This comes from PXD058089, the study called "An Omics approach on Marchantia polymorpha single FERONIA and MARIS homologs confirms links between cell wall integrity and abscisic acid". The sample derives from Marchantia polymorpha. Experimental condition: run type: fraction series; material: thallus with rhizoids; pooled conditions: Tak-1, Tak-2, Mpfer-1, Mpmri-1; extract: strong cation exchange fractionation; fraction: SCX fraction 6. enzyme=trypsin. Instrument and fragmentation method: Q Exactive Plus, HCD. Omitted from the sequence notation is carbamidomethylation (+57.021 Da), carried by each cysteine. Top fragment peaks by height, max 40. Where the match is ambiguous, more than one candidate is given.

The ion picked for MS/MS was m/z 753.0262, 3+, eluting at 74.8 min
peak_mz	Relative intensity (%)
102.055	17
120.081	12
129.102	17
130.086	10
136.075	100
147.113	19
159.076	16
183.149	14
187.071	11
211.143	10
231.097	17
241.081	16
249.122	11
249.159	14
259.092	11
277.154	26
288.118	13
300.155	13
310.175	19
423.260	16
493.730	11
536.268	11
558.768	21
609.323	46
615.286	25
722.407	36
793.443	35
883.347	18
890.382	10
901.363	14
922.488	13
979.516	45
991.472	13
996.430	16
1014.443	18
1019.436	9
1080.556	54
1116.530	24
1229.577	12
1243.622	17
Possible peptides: {"EENNDGKNIYTGEALGELYK": "almost certain, 99%"}
Modifications: none; Elemental formula: C97H149N25O37; Monoisotopic mass: 2256.0546 Da; Mass error: +1.0 ppm; Share of listed intensity explained: 80%; Bond coverage: 12 of 19; Protein match: phosphopyruvate hydratase (AXG93_2839s1230, A0A176VEL9); Protein's organism: Marchantia polymorpha; Precursor neutral mass: 2256.057 Da; Order taken from the database: N3-N8, G16-E17
Explained peaks:
ion	m/z
a1	102.055
y1-H2O	129.102
y1-NH3	130.086
immonium Y	136.075
y1	147.113
internal TG	159.076
internal GE	187.071
a2	231.097
b2-H2O	241.081
internal IY-CO	249.159
b2	259.092
internal IY	277.154
internal TGE	288.118
internal LGE	300.155
y2	310.175
y3	423.260
y5	609.323
y6	722.407
y7	793.443
b8-H2O	883.347
b8	901.363
y8	922.488
y9	979.516
y18-NH3^2	991.472
b9-H2O	996.430
b9	1014.443
y10	1080.556
y11	1243.622